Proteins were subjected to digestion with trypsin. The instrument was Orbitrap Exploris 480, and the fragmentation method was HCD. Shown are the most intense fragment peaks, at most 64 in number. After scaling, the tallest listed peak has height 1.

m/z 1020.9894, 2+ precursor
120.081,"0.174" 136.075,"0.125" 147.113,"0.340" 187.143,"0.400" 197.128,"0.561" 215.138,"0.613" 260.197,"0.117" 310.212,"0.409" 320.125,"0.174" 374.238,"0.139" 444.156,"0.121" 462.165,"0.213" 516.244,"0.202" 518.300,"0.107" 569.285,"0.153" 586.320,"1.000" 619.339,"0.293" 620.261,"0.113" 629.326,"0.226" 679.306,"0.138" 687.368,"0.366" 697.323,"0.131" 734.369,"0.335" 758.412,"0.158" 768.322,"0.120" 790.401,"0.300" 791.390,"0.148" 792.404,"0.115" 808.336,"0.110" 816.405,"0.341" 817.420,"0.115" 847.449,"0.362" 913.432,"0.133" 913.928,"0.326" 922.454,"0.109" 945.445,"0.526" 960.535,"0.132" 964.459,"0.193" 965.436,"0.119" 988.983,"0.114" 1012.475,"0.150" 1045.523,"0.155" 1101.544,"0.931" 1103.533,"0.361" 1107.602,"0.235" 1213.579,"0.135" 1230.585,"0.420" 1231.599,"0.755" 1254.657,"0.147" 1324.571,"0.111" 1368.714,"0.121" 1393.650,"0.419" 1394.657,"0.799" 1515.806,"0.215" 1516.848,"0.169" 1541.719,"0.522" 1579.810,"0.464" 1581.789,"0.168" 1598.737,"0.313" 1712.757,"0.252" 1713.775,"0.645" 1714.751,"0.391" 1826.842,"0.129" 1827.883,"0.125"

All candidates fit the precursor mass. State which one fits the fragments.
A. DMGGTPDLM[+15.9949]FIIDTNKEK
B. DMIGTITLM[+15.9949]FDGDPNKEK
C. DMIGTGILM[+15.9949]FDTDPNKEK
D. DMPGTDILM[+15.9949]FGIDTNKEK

A.

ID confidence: high
Assigned peaks: y13 1579.810, y7 847.449, y1 147.113, y6 734.369, y13^2 790.401, y5 619.339, y9 1107.602, y13-CH4SO 1515.806, b5 462.165, imm. F 120.081, prec-NH3^2 1012.475, y10 1254.657, y8 960.535, b5-H2O 444.156, prec-CH4SO^2 988.983, y4 518.300
Probable co-eluting peptide: ITLDGFYEGVEETPDNIK [z=2] - b2 215.138, y2 260.197, y3 374.238, y5 586.320, y6 687.368, y7 816.405, y8 945.445, y10 1101.544, y11 1230.585, y12 1393.650, y15 1712.757